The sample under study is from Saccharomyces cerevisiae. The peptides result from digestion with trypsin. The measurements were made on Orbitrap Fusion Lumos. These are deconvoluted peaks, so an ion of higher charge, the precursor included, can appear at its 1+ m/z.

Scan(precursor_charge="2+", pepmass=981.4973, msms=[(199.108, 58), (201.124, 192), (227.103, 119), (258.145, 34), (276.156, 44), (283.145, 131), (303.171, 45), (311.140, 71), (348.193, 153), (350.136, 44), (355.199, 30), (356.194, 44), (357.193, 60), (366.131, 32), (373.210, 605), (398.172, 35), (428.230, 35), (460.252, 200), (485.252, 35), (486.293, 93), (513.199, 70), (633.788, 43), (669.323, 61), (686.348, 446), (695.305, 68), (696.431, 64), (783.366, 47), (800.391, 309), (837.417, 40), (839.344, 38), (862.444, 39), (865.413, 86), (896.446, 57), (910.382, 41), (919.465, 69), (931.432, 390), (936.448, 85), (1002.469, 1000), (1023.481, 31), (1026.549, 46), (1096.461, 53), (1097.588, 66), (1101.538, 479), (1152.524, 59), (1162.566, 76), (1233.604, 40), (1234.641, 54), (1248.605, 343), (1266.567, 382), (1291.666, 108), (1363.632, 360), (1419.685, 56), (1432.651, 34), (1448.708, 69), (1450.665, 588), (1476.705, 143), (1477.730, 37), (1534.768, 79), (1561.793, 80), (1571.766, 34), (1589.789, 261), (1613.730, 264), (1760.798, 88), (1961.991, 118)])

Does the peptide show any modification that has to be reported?
No modifications to list.

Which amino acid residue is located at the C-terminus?
It is lysine (K).

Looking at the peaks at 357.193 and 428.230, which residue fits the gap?
Measured gap 71.037 versus residue mass 71.037: a match to alanine (A).

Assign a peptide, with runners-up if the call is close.
AVWAGWGHASENPLLPEK [99%]

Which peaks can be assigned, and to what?
y2-H2O at 258.145 | y2 at 276.156 | y3-H2O at 355.199 | b3 at 357.193 | y3 at 373.210 | b4 at 428.230 | b5 at 485.252 | y4 at 486.293 | b12++ at 633.788 | y6 at 696.431 | a8 at 837.417 | b8 at 865.413 | y16++ at 896.446 | b9 at 936.448 | b10 at 1023.481 | y9 at 1026.549 | y10 at 1097.588 | b11 at 1152.524 | y11 at 1234.641 | b12 at 1266.567 | y12 at 1291.666 | b13 at 1363.632 | a14 at 1448.708 | b14 at 1476.705 | y14 at 1534.768 | a15 at 1561.793 | b15-H2O at 1571.766 | b15 at 1589.789 | precursor at 1961.991

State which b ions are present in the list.
b3, b4, b5, b8, b9, b10, b11, b12, b13, b14 and b15.

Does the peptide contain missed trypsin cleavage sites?
There are none.

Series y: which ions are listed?
y2, y3, y4, y6, y9, y10, y11, y12, y14 and y16.

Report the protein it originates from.
Acetyl-CoA carboxylase (ACC1, Q00955), residues 145 to 162.